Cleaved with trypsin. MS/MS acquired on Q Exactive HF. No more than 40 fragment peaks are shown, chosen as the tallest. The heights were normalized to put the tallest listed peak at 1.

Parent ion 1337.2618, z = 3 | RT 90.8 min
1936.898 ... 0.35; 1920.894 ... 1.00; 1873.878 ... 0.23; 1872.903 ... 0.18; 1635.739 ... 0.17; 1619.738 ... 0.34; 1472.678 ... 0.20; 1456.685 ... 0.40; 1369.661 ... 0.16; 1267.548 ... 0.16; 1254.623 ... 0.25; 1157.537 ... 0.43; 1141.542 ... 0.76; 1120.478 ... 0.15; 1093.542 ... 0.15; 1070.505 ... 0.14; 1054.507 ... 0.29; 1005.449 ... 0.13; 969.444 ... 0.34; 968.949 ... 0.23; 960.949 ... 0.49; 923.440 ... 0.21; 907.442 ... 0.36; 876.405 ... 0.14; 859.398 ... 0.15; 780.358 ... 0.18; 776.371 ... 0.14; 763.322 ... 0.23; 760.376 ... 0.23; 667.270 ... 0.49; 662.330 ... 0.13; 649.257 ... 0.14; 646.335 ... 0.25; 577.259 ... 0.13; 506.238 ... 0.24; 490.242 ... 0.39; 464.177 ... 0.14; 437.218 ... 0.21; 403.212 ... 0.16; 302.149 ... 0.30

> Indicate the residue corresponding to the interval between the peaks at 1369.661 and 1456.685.
For a gap of 87.024, the match is serine (S), with residue mass 87.032.

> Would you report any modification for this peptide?
Yes, it carries oxidation on M16.

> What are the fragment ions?
302.149 internal PGF
403.212 y3
464.177 b4
490.242 y4
577.259 b5
646.335 y6
667.270 internal PGFYSD
760.376 y7
763.322 b7
876.405 b8
907.442 y8
960.949 y17(2+)
1005.449 b9
1054.507 y9
1120.478 b10
1141.542 y10
1254.623 y11
1267.548 b11
1369.661 y12
1456.685 y13
1619.738 y14
1920.894 y17

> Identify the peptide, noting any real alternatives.
FSNDLGEIEDFSWDSM(ox)SLPGFYSDISFFNGVSMPR (99%)

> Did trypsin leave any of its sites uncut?
No, none.